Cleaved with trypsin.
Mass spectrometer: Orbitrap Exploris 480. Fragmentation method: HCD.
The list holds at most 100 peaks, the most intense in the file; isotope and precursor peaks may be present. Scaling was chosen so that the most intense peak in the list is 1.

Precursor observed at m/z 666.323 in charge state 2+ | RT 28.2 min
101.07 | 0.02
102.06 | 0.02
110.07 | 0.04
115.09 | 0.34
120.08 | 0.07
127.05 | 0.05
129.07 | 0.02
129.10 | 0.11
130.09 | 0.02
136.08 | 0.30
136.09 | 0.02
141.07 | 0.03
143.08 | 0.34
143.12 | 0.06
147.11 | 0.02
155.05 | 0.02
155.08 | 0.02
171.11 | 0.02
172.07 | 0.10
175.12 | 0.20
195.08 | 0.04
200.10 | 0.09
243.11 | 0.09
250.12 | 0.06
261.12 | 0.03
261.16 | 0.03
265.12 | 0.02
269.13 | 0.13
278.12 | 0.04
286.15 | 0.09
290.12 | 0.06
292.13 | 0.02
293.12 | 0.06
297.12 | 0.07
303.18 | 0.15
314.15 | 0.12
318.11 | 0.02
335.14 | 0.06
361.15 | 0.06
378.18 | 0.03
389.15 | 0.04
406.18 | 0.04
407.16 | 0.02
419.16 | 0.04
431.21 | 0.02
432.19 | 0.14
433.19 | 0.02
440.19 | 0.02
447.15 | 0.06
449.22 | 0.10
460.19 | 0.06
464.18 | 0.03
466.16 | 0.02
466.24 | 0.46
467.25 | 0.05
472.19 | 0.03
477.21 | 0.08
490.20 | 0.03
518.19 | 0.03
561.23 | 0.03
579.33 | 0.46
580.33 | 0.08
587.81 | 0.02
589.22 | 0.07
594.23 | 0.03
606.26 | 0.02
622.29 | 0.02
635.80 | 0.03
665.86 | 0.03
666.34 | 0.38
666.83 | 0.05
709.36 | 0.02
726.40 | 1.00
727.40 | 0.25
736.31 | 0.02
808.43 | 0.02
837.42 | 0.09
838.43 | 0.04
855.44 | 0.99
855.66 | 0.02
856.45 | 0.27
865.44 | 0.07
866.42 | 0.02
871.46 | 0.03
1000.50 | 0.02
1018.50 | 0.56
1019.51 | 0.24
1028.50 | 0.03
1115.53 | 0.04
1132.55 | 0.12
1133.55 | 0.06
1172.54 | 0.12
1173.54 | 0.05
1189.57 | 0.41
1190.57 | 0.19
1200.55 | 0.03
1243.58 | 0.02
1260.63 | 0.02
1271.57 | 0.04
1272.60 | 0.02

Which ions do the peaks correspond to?
175.12: y1, 303.18: y2, 466.24: y3, 579.33: y4, 726.40: y5, 855.44: y6, 1018.50: y7, 1132.55: y8, 1189.57: y9, 143.08: b2, 200.10: b3, 314.15: b4, 477.21: b5, 606.26: b6, 286.15: y2-NH3, 449.22: y3-NH3, 837.42: y6-H2O, 1000.50: y7-H2O, 1115.53: y8-NH3, 1172.54: y9-NH3, 1243.58: y10-NH3, 622.29: y10-NH3(2+), 297.12: b4-NH3, 460.19: b5-NH3, 115.09: a2, 129.07: internal AG, 172.07: internal GN, 243.11: internal AGN, 250.12: internal NY-CO, 265.12: internal YE-CO, 278.12: internal NY, 292.13: internal YQ, 293.12: internal YE, 335.14: internal GNY, 389.15: internal NYE-H2O, 406.18: internal AGNY, 407.16: internal NYE, 440.19: internal YEF, 464.18: internal GNYE, 101.07: imm Q, 102.06: imm E, 120.08: imm F, 136.08: imm Y, 467.25: y3 M+1, 580.33: y4 M+1, 727.40: y5 M+1, 838.43: y6-H2O M+1, 856.45: y6 M+1, 1019.51: y7 M+1, 1133.55: y8 M+1, 1173.54: y9-NH3 M+1, 1190.57: y9 M+1

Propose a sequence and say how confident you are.
AAGNYEFLYQR
Est. probability: 99%
Other possibilities: nothing close

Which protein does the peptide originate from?
Putative adenylylsulfate reductase-associated electron transfer protein QmoB (SAMN02745218_02687, A0A1M5D0K8, Desulfofundulus australicus), residues 346 to 356; the same sequence is also encoded elsewhere (other genes: 1).

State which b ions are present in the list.
b2, b3, b4, b5 and b6.

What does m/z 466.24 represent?
It is y3 at m/z 466.24: the last 3 residues (YQR), charge 1+.

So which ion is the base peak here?
For m/z 726.40, the assignment is y5: the last 5 residues (FLYQR), charge 1+.